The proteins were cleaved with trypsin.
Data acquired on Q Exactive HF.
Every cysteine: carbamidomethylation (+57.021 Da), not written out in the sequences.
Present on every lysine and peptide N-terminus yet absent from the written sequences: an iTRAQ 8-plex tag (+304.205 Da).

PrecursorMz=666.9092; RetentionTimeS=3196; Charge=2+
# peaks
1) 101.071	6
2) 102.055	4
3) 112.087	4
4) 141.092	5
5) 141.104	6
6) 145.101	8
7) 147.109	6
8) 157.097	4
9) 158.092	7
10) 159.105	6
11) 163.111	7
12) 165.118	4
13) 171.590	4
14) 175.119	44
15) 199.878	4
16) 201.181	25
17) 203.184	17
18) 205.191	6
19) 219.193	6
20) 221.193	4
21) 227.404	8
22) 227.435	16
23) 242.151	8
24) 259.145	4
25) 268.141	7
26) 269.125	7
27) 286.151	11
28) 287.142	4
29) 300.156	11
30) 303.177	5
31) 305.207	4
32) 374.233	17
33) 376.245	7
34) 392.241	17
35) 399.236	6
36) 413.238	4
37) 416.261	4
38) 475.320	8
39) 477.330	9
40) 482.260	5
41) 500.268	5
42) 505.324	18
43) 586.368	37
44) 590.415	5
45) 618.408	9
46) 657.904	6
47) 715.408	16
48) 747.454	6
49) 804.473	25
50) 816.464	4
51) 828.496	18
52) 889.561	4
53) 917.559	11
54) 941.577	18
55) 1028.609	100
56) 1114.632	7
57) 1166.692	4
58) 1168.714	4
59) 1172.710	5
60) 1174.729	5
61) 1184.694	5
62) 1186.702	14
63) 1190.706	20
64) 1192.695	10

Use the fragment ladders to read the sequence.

Precursor (2+) at m/z 666.9092: neutral mass 1331.804 Da.

In the y series, reading runs from the C-terminus and begins at water plus a proton (19.018):
y1 175.119: +156.101 = R
y2 303.177: +128.058 = Q
y3 416.261: +113.084 = L/I
y5 586.368: +170.107 = maybe A + V, or G + L/I; order not shown
y6 715.408: +129.040 = E
y7 828.496: +113.088 = L/I
y8 941.577: +113.081 = L/I
From the last y ion to the whole peptide (MH+): 391.23 = S with the terminal +304.21

b series, read from the N-terminus, beginning at a proton (1.007):
b1 392.241: +391.234 = S with the terminal +304.21
b2 505.324: +113.083 = L/I
b3 618.408: +113.084 = L/I
b4 747.454: +129.046 = E
b5 804.473: +57.019 = G
b6 917.559: +113.086 = L/I
Gap between the last b ion and the whole peptide (MH+, less water): 397.24 = a stretch that the mass alone does not identify

The peptide assignment is SLLEGLLQR, for which the calculated mass is 1331.808 Da. These steps cannot tell L from I.

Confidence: 99%
Fragment matches: imm Q at 101.071; imm E at 102.055; imm R-NH3 at 112.087; y1-NH3 at 158.092; y1 at 175.119; y2-NH3 at 286.151; int. LEG at 300.156; y2 at 303.177; b1 at 392.241; y3-NH3 at 399.236; int. LLEG at 413.238; y3 at 416.261; a2 at 477.330; b2 at 505.324; y5 at 586.368; a3 at 590.415; b3 at 618.408; prec-H2O^2 at 657.904; y6 at 715.408; b4 at 747.454; b5 at 804.473; y7 at 828.496; a6 at 889.561; b6 at 917.559; y8 at 941.577